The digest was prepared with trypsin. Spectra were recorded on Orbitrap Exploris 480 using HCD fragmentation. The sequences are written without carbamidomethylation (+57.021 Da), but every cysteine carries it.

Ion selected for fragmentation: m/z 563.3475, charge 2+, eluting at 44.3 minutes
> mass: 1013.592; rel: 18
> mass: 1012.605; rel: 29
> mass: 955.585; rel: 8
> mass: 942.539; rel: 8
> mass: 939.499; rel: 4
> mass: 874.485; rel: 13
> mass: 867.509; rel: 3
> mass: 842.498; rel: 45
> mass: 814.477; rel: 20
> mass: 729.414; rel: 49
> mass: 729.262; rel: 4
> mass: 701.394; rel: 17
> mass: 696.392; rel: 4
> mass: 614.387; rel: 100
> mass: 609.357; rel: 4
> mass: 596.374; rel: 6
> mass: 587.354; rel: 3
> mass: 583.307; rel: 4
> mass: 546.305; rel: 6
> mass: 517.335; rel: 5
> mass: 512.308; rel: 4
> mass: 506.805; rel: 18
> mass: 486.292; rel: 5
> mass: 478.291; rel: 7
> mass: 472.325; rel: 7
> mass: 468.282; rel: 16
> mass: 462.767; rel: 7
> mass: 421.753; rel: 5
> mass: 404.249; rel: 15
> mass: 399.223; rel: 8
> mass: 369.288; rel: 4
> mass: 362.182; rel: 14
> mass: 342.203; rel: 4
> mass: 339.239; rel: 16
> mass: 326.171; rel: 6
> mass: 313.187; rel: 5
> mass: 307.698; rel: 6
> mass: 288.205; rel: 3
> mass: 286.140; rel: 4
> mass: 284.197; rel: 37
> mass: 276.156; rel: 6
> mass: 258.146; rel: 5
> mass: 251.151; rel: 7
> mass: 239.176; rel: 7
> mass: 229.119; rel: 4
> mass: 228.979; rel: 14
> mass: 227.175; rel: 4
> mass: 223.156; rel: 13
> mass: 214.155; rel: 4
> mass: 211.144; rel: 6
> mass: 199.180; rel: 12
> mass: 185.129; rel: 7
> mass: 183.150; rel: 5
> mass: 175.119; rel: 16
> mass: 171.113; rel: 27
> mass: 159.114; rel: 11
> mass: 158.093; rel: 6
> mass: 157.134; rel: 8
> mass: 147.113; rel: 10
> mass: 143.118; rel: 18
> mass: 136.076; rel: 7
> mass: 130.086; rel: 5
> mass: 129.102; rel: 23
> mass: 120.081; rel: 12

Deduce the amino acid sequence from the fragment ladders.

Precursor m/z 563.3475 at 2+ works out to 1124.680 Da neutral mass.

y ladder as read from the C-terminus, with water plus a proton (19.018) as the base:
y1 147.113: +128.095 = K
y2 276.156: +129.043 = E
y3 404.249: +128.093 = K
y4 517.335: +113.086 = L/I
y5 614.387: +97.052 = P
y6 729.414: +115.027 = D
y7 842.498: +113.084 = L/I
y8 955.585: +113.087 = L/I
y9 1012.605: +57.020 = G
MH+ minus the last y ion: 113.08 = L/I

b-ion ladder, read starting at the N-terminus, from a single proton (1.007):
b2 171.113: +170.106 = a gap, perhaps A + V, or G + L/I
b3 284.197: +113.084 = L/I
b5 512.308: +228.111 = a gap, perhaps D + L/I, or E + V, or M + P
b6 609.357: +97.049 = P

Calculated mass 1124.681 Da; matched peptide LGLLDPLKEK. Caveat: nothing in these steps tells L from I.

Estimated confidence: 99%
Peak identities:
129.10  y(1)-H2O+
130.09  y(1)-NH3+
143.12  a(2)+
147.11  y(1)+
171.11  b(2)+
183.15  int. PL-CO
199.18  int. LL-CO
211.14  int. PL
227.18  int. LL
229.12  int. LD
258.15  y(2)-H2O+
276.16  y(2)+
284.20  b(3)+
307.70  y(5)++
326.17  int. LDP
339.24  int. PLK
342.20  int. LLD
399.22  int. GLLD
404.25  y(3)+
421.75  y(7)++
468.28  int. PLKE
478.29  y(8)++
506.81  y(9)++
512.31  b(5)+
517.34  y(4)+
596.37  y(5)-H2O+
609.36  b(6)+
614.39  y(5)+
729.41  y(6)+
842.50  y(7)+
955.59  y(8)+
1012.61  y(9)+